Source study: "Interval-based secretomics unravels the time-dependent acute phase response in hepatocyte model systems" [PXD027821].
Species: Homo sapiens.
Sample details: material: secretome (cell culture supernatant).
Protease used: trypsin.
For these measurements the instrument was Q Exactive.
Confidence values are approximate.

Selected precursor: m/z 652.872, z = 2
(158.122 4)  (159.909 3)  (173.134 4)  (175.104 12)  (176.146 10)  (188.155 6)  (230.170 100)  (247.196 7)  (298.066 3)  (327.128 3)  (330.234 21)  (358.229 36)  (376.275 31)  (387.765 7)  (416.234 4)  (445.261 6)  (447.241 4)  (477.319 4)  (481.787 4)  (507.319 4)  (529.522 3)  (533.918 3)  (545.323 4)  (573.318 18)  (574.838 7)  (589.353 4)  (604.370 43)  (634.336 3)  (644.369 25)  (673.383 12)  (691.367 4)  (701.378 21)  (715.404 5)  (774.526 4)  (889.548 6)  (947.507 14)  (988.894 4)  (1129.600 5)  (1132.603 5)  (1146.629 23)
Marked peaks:
376.275 y1 +K(tmt)
507.319 y2 +M
604.370 y3 +P
358.229 b1 +(tmt)-Q
445.261 b2 +S
573.318 b3 +Q
701.378 b4 +Q
715.404 y4-NH3
330.234 a1
545.323 a3
673.383 a4
230.170 whole tag
Peptide call: (tmt)-QSQQPMK(tmt) (fairly confident) / (tmt)-QFEGHTK(tmt) (doubtful)
Modifications: a TMT 6/10/11-plex tag on the N-terminus and a TMT 6/10/11-plex tag on K7; Monoisotopic mass: 1303.7324 Da; Share of listed intensity explained: 62%; Residues whose order the peaks leave open: none